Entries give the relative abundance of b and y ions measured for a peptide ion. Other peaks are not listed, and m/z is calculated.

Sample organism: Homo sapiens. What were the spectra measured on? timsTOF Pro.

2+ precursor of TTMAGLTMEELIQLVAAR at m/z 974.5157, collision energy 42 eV
- 246.156|49 <y2>
- 317.193|93 <y3>
- 334.143|40 <b3>
- 405.180|18 <b4>
- 416.262|76 <y4>
- 462.202|54 <b5>
- 529.346|32 <y5>
- 575.286|100 <b6>
- 657.404|90 <y6>
- 676.333|86 <b7>
- 770.488|96 <y7>
- 807.374|52 <b8>
- 883.572|40 <y8>
- 936.417|16 <b9>
- 1012.615|44 <y9>
- 1065.459|16 <b10>
- 1141.658|37 <y10>
- 1178.543|57 <b11>
- 1272.698|62 <y11>
- 1291.627|43 <b12>
- 1373.746|6 <y12>
- 1486.830|13 <y13>

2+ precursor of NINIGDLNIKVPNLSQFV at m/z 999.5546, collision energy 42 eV
- 342.177|44 <b3>
- 393.213|62 <y3>
- 455.261|69 <b4>
- 480.245|42 <y4>
- 627.310|37 <b6>
- 740.394|46 <b7>
- 804.425|100 <y7>
- 854.437|42 <b8>
- 903.493|52 <y8>
- 967.521|30 <b9>
- 1031.588|13 <y9>
- 1095.616|39 <b10>
- 1144.672|37 <y10>
- 1194.684|53 <b11>
- 1543.848|37 <y14>

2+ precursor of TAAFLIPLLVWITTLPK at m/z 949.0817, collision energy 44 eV
- 244.129|39 <b3>
- 357.250|19 <y3>
- 391.198|7 <b4>
- 504.282|100 <b5>
- 559.345|31 <y5>
- 617.366|49 <b6>
- 714.419|18 <b7>
- 858.508|34 <y7>
- 1070.661|14 <y9>
- 1280.798|8 <y11>
- 1393.882|15 <y12>

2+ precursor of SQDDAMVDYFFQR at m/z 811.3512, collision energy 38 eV
- 216.098|30 <b2>
- 303.178|28 <y2>
- 331.125|34 <b3>
- 446.152|47 <b4>
- 450.246|72 <y3>
- 517.189|87 <b5>
- 597.314|73 <y4>
- 648.229|53 <b6>
- 747.298|24 <b7>
- 760.378|66 <y5>
- 862.325|25 <b8>
- 875.405|98 <y6>
- 974.473|100 <y7>
- 1025.388|30 <b9>
- 1105.514|68 <y8>
- 1172.456|8 <b10>
- 1176.551|19 <y9>
- 1291.578|27 <y10>
- 1406.604|67 <y11>

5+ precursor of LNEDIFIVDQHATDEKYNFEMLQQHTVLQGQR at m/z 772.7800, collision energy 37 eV
- 152.092|8 <y2^2>
- 357.177|17 <b3>
- 472.204|45 <b4>
- 601.342|21 <y5>
- 654.363|65 <y11^2>
- 700.410|47 <y6>
- 719.883|44 <y12^2>
- 801.458|100 <y7>
- 914.960|80 <y15^2>
- 1066.575|63 <y9>
- 1187.594|91 <b10>
- 1307.718|51 <y11>

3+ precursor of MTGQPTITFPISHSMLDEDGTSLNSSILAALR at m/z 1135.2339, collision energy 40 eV
- 418.175|58 <b4>
- 656.445|40 <y6>
- 729.360|57 <b7>
- 743.477|40 <y7>
- 830.408|19 <b8>
- 830.509|68 <y8>
- 944.552|37 <y9>
- 993.969|96 <b18^2>
- 1057.636|27 <y10>
- 1130.517|100 <b21^2>
- 1165.586|45 <y22^2>
- 1214.113|62 <y23^2>
- 1411.704|11 <b13>